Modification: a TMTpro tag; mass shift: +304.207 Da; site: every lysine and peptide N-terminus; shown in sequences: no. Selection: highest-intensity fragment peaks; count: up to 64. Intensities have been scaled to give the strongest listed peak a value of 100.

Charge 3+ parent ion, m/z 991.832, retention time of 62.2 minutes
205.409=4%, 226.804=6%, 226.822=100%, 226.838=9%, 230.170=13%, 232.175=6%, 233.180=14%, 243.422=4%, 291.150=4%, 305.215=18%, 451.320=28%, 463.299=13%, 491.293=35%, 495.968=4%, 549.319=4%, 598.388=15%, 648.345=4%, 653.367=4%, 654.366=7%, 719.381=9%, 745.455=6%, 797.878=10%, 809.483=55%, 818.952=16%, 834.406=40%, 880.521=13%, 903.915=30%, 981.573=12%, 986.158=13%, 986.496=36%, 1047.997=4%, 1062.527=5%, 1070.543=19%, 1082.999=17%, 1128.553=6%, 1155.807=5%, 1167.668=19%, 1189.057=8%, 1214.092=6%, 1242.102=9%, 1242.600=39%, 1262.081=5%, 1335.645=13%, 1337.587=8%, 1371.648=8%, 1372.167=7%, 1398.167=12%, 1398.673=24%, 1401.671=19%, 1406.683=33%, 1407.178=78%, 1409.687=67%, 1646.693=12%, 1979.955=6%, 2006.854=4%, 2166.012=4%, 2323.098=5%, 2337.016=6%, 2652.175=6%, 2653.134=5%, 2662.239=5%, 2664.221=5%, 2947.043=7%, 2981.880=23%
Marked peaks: 451.320 -> y1 | 598.388 -> y2 | 809.483 -> y4 | 880.521 -> y5 | 981.573 -> y6 | 1167.668 -> y8 | 818.952 -> y12^2 | 1070.543 -> y17^2 | 1242.102 -> y21^2 | 491.293 -> b1 | 719.381 -> b4 | 834.406 -> b5 | 1337.587 -> b10 | 797.878 -> b12^2 | 903.915 -> b14^2 | 1082.999 -> b18^2 | 1262.081 -> b21^2 | 463.299 -> a1 | 986.158 -> prec-17^3 | 305.215 -> tag ion | 986.496 -> prec-17^3 iso1
Shortlist:
1. WGGNDGSTEETRPDSVTAPNFK | 99%
Modifications: only the fixed ones; Theoretical neutral mass: 2972.4761 Da; Explained intensity: 41%; Bond coverage: 11 of 21; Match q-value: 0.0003; Residues whose order the peaks leave open: G2-N4, G6-E10, T11-R12, P13-D14, S15-V16, P19-N20

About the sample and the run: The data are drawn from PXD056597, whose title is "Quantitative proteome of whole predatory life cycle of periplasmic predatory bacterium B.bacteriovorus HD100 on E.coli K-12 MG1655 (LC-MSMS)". This one is from Bdellovibrio bacteriovorus HD100. The sample: strain: HD100 and K-12 MG1655; material: cell pellet; genotype: wild type; medium: Ca/HEPES buffer. Digestion of the proteins employed trypsin. The instrument in this experiment was Orbitrap Fusion Lumos.